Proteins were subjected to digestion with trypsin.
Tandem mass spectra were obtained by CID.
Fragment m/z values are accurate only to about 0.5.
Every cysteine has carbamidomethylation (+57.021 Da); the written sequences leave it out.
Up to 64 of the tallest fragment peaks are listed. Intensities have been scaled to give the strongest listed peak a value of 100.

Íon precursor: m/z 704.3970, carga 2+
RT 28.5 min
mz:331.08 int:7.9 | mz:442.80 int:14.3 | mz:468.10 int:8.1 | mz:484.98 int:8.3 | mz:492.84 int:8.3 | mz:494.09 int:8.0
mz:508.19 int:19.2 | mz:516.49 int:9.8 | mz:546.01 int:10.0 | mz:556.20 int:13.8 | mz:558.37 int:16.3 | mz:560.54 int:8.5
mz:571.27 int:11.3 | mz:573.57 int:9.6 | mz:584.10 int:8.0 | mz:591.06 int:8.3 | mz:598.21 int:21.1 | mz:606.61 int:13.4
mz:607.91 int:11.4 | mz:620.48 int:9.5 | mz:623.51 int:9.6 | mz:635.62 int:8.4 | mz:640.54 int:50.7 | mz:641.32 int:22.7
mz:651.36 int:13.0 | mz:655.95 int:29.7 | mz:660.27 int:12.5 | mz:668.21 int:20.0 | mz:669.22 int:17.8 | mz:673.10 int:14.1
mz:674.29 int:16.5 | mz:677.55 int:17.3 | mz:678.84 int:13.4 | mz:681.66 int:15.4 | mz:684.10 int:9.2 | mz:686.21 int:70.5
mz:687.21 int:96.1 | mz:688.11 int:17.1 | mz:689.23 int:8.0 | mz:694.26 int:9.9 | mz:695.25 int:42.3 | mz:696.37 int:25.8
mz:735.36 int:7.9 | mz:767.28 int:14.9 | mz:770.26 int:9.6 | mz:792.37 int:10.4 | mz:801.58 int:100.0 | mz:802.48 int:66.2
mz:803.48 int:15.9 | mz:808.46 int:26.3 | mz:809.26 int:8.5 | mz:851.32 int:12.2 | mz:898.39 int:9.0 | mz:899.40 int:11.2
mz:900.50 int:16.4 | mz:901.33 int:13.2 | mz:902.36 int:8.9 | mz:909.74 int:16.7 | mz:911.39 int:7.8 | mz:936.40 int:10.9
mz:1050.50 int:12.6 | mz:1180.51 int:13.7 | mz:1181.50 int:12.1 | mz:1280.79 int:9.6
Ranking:
1. KVMIQSTSSSVLK | possible, 60%
Observed mass: 1406.779 Da
Fragment matches: 331.08 is a3 | 591.06 is y11++ | 620.48 is y6 | 640.54 is y12++ | 687.21 is b6 | 688.11 is b6 isotope | 695.25 is prec-H2O++ | 808.46 is y8 | 936.40 is y9 | 1180.51 is y11 | 1181.50 is y11 isotope